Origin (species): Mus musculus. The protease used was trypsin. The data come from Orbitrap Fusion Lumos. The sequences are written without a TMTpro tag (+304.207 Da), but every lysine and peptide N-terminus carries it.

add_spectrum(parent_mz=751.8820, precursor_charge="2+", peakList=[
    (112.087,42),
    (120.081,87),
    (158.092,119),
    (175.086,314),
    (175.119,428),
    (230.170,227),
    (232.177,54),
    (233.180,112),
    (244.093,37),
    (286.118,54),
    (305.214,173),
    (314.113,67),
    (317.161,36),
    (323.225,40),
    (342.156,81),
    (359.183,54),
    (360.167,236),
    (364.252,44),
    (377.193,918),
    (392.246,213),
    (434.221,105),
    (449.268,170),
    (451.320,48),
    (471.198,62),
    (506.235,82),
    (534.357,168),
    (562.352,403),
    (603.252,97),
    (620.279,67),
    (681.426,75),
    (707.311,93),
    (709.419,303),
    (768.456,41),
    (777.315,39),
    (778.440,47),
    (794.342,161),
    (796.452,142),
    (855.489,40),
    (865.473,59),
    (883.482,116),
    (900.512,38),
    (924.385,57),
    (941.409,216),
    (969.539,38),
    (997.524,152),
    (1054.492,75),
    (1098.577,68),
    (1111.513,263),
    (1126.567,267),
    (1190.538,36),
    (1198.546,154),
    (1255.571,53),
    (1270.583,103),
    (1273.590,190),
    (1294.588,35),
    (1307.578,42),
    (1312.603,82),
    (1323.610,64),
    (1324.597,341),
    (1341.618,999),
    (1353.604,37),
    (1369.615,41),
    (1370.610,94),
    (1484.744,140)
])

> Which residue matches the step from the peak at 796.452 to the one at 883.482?
Spacing 87.030 -> serine (S), residue mass 87.032.

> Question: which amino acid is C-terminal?
Arginine, R.

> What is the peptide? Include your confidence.
SGLFSSNEW(+15.99)R
Estimated confidence: fairly confident

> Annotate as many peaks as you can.
- imm. R-NH3, 112.087
- imm. F, 120.081
- y1-NH3, 158.092
- y1, 175.119
- internal NE, 244.093
- cleaved tag, 305.214
- y2-H2O, 359.183
- y2-NH3, 360.167
- a1, 364.252
- y2, 377.193
- b1, 392.246
- b2, 449.268
- y3, 506.235
- a3, 534.357
- b3, 562.352
- y4-NH3, 603.252
- y4, 620.279
- a4, 681.426
- y5, 707.311
- b4, 709.419
- a5, 768.456
- y6-NH3, 777.315
- b5-H2O, 778.440
- y6, 794.342
- b5, 796.452
- a6, 855.489
- b6-H2O, 865.473
- b6, 883.482
- y7-NH3, 924.385
- y7, 941.409
- b7, 997.524
- y8, 1054.492
- a8, 1098.577
- y9, 1111.513
- b8, 1126.567

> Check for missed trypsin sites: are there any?
No site was missed.

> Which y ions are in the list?
y1, y2, y3, y4, y5, y6, y7, y8 and y9.